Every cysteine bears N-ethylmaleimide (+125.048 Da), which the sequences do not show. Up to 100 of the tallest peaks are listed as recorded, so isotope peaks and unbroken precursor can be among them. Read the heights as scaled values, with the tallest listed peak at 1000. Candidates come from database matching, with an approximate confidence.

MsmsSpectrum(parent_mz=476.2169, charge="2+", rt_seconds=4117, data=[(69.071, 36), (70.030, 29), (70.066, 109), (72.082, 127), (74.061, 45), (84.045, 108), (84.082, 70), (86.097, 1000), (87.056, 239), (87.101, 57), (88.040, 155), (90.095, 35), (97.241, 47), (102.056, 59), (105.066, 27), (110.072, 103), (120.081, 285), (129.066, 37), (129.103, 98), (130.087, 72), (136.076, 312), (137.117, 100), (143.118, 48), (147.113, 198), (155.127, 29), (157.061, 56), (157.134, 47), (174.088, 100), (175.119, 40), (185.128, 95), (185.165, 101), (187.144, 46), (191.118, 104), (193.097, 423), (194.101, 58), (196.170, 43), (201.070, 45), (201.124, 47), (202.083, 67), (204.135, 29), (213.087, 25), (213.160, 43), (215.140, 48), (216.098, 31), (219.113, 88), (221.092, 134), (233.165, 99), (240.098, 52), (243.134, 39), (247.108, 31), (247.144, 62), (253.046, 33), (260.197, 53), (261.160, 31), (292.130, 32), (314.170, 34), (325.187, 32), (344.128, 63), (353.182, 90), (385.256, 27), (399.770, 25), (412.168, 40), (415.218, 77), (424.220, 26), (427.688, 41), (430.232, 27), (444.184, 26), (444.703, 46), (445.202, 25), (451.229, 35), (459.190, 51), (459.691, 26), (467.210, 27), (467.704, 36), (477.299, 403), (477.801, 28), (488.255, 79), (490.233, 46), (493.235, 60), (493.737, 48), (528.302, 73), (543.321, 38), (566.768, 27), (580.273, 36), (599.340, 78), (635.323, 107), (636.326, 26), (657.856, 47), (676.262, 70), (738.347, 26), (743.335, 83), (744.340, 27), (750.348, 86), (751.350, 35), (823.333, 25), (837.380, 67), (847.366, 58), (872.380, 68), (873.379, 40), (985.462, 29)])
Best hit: NSDFCIK
How sure: near certain
Modified residues: only the fixed ones; Formula: C41H62N10O14S; Precursor mass error: +2.6 ppm; Observed mass: 950.419 Da; Residues the ladder does not order: none
Interpreted peaks: 147.11 -> y1, 260.20 -> y2, 488.26 -> y3, 635.32 -> y4, 750.35 -> y5, 837.38 -> y6, 202.08 -> b2, 129.10 -> y1-H2O, 130.09 -> y1-NH3, 87.06 -> a1, 174.09 -> a2, 467.21 -> precursor-H2O++, 467.70 -> precursor-NH3++, 84.08 -> Imm-K-NH3, 86.10 -> Imm-L/I, 88.04 -> Imm-D, 120.08 -> Imm-F, 87.10 -> Imm-L/I 13C, 636.33 -> y4 13C, 751.35 -> y5 13C

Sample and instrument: This one is from Drosophila melanogaster. Sample conditions: strain: S2R+; material: cells; silac mix: Hakai knockdown (heavy) vs lacZ control knockdown (light), forward. The peptides result from digestion with trypsin. Spectra were recorded on Q Exactive Plus using HCD fragmentation.